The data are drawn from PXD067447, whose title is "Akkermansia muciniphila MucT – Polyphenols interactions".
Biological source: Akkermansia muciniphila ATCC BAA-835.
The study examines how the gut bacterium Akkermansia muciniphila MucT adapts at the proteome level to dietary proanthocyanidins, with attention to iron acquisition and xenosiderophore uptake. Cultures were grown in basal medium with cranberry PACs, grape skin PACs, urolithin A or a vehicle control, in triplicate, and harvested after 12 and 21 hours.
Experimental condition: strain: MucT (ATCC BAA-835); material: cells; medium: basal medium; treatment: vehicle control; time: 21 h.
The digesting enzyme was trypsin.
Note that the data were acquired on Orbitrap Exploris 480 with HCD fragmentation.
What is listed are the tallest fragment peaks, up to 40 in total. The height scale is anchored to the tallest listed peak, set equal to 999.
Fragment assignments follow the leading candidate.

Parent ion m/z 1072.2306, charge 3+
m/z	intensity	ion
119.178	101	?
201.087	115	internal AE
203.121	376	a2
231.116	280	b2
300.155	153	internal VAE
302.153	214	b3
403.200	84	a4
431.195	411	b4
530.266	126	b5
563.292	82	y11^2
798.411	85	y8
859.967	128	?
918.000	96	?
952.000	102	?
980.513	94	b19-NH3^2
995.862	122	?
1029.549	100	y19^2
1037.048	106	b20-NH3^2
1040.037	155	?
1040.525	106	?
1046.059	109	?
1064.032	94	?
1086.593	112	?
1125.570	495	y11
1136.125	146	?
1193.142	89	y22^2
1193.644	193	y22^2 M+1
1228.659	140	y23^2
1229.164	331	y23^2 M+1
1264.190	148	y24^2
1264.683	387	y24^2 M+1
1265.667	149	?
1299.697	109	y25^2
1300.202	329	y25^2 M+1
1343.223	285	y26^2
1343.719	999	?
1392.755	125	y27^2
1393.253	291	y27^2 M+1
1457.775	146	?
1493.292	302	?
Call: MVAEVSAAADVLRPHITNTIPVMHEAVASGK (confidence 90%)
Calculated mass: 3213.6638 Da
Bond coverage: 11 of 30
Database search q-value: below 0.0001
Precursor neutral mass: 3213.670 Da
Order taken from the database: M1-V2, D10-L12, R13-I20, P21-M23, H24-K31